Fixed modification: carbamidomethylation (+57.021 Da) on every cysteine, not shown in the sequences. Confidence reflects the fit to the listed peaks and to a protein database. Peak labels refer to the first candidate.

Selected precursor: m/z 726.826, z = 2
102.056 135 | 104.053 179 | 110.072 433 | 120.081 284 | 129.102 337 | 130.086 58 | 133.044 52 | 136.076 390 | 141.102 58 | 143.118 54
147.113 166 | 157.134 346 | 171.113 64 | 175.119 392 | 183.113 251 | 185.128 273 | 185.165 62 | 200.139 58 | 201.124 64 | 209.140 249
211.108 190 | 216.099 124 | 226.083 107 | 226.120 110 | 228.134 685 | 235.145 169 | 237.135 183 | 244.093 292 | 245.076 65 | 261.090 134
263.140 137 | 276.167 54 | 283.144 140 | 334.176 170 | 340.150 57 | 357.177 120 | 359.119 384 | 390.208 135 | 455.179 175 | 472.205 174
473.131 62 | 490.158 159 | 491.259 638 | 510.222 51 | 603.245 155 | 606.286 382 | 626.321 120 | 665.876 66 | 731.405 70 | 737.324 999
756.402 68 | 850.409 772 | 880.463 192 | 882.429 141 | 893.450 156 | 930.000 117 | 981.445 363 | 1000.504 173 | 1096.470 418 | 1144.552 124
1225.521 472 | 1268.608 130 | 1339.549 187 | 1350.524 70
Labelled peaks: 175.119 = y1 +R, 390.208 = y4 +GSA, 491.259 = y5 +T, 606.286 = y6 +D, 737.324 = y7 +M, 850.409 = y8 +L, 981.445 = y9 +M, 1096.470 = y10 +D, 1225.521 = y11 +E, 1339.549 = y12 +N, 228.134 = b2 +IN, 357.177 = b3 +E, 472.205 = b4 +D, 603.245 = b5 +M, 211.108 = b2-NH3, 340.150 = b3-NH3, 455.179 = b4-NH3, 200.139 = a2, 216.099 = internal-GSA, 226.083 = internal-NE-H2O, 244.093 = internal-NE, 245.076 = internal-ED, 359.119 = internal-NED, 490.158 = internal-NEDM, 102.056 = imm. E, 104.053 = imm. M
Proposed peptide: INEDMLMDTGSAR, probability 0.99
PTMs: none; Elemental formula: C57H97N17O23S2; Bond coverage: 10 of 12; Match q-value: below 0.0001; Protein match: Adventurous gliding motility protein AgmK (agmK, Q1D2V1); Protein positions: 2966-2978; Species: Myxococcus xanthus; Observed mass: 1451.637 Da; Order not shown by the fragments: G10-A12

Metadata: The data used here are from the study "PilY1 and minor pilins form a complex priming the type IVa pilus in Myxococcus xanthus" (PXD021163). This sample is of Myxococcus xanthus DK 1622 origin. Recorded for this sample: strain: DK1622 derivative. Digested with trypsin. Acquisition was done on Q Exactive.